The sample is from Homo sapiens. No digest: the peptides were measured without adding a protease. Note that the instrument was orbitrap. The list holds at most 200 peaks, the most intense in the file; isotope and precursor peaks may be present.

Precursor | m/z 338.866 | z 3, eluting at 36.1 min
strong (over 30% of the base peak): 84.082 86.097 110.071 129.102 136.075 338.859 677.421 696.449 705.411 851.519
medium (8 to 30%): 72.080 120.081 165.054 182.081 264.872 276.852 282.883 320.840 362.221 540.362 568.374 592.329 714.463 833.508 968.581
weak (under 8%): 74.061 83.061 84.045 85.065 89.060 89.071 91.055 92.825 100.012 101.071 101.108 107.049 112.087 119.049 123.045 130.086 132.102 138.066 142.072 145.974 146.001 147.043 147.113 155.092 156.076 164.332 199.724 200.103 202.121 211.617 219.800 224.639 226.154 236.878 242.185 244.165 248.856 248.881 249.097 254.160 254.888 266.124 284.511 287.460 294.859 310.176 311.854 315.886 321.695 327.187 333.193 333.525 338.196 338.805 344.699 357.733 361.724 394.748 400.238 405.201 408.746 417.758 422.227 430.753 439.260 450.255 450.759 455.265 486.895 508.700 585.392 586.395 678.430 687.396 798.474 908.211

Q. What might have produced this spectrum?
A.
  HQRIGLKY - almost certain

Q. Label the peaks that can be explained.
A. y(1) = 182.081 | y(2) = 310.176 | y(7) 2+ = 439.260 | b(2) = 266.124 | b(3) = 422.227 | b(3) 2+ = 211.617 | b(5) = 592.329 | b(6) = 705.411 | b(7) = 833.508 | y(7)-NH3 2+ = 430.753 | b(2)-NH3 = 249.097 | b(3)-NH3 = 405.201 | b(6)-H2O = 687.396 | b(6)-NH3 2+ = 344.699 | b(7)-NH3 2+ = 408.746 | a(6) = 677.421 | p-NH3 3+ = 333.193 | internal-LK = 242.185 | imm(Q-NH3) = 84.045 | imm(K-NH3) = 84.082 | imm(L/I) = 86.097 | imm(Q) = 101.071 | imm(K) = 101.108 | imm(H) = 110.071 | imm(R-NH3) = 112.087 | imm(Y) = 136.075 | p-NH3 3+ 13C = 333.525 | a(6) 13C = 678.430

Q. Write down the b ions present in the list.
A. b2, b3, b5, b6 and b7.

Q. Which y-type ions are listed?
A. y1, y2 and y7.

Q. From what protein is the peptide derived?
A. DNA polymerase beta (POLB, P06746), residues 135 to 142.

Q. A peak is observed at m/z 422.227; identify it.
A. The peak at m/z 422.227 is assigned to b(3), which represents the first 3 residues (HQR), charge 1+.